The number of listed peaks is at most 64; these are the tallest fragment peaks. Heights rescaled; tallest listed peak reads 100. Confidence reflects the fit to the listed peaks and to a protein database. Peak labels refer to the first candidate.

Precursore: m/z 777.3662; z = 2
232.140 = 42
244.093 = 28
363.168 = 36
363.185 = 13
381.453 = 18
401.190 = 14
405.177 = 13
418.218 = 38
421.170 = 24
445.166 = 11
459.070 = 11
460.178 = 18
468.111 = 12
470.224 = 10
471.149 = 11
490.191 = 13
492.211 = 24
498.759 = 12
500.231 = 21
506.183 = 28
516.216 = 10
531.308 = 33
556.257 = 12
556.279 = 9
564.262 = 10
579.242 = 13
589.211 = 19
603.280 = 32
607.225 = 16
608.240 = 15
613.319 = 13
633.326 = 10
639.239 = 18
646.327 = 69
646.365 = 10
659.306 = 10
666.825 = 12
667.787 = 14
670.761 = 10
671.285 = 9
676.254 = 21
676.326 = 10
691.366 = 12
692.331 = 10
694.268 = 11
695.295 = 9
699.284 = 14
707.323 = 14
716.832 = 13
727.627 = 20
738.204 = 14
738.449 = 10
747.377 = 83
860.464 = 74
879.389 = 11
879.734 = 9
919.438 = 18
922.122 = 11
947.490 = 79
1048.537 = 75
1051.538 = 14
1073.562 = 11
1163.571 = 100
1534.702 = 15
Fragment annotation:
y2+ +GR	232.140
y3+ +W	418.218
y4+ +L	531.308
y5+ +D	646.327
y6+ +T	747.377
y7+ +L	860.464
y8+ +S	947.490
y9+ +T	1048.537
y10+ +D	1163.571
b3+ +DAG	244.093
b5+ +FD	506.183
b6+ +T	607.225
b7+ +S	694.268
y3-NH3+	401.190
b7-H2O+	676.254
a6+	579.242
int. GFDT	421.170
Top hit: DAGFDTSLTDLWGR (99%)
Mods: none
Calculated monoisotopic mass: 1552.7158 Da
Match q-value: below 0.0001
Protein match: Probable lysophospholipase 3 (plb3, O13857)
Position in protein: 238-251

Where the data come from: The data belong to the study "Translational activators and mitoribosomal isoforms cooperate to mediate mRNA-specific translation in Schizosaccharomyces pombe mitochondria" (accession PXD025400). The sample derives from Schizosaccharomyces pombe 927. Anti-cMyc immunoprecipitation from mitochondria (Mg2+), short SDS-PAGE migration, Coomassie staining, in-gel trypsin digestion; nanoElute C18 Aurora column 100 min gradient, timsTOF Pro PASEF DDA, m/z 100-1700. Conditions of this sample: material: mitochondria; extract: anti-cMyc immunoprecipitate. Cleavage enzyme: trypsin. Instrument | timsTOF Pro.